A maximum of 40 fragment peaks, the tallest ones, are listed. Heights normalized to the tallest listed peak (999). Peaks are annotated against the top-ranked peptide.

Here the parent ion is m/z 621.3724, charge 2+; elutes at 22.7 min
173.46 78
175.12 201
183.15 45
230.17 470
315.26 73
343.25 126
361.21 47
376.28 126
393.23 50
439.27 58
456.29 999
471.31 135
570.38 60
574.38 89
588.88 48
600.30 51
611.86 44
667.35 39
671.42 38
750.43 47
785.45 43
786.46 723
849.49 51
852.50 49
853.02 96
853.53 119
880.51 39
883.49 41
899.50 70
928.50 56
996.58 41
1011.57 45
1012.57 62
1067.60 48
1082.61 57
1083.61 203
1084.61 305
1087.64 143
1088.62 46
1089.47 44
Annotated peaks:
175.12 y1
456.29 y4
899.50 y8
343.25 b1
471.31 b2
570.38 b3
671.42 b4
786.46 b5
439.27 y4-17
315.26 a1
230.17 cleaved tag
Sequences that fit:
1. [TMT6plex]-IQVTDPIAR (99%)
Modified residues: a TMT 6/10/11-plex tag on the N-terminus | Chemical formula: C52[13C]4H97N14[15N]O16 | Calculated monoisotopic mass: 1240.7342 Da | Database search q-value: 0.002 | Measured neutral mass: 1240.730 Da

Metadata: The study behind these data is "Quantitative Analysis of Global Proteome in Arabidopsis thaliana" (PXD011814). The analysed material came from Arabidopsis thaliana. The sample: material: seedling. The protein sample was treated with trypsin for digestion. Note that the data were acquired on Q Exactive with HCD fragmentation.